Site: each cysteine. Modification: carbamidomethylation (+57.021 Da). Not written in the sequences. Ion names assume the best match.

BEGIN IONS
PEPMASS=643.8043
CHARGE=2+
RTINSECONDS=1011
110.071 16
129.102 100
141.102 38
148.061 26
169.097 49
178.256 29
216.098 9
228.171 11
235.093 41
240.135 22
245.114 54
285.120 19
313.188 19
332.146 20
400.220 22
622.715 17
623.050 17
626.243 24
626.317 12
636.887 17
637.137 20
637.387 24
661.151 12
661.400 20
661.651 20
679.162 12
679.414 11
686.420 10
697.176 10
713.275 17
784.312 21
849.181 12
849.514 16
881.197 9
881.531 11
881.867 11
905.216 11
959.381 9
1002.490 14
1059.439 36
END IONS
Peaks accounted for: y1 148.061, y2 285.120, y5 626.243, y6 713.275, y7 784.312, y9 1059.439, b2 228.171, b9 1002.490, imm H 110.071
Peptide matches:
1) KVFQASPEDHE, probability 0.99
Chemical formula: C56H83N15O20 | Calculated mass: 1285.5939 Da | Share of listed intensity explained: 21% | Bond coverage: 6 of 10 | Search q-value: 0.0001 | Neutral mass: 1285.594 Da

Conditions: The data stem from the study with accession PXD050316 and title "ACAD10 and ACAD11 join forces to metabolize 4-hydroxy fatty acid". The sample analysed here came from Homo sapiens. The digest was prepared with Glu-C. For these measurements the instrument was Orbitrap Fusion Lumos and fragmentation was done by HCD.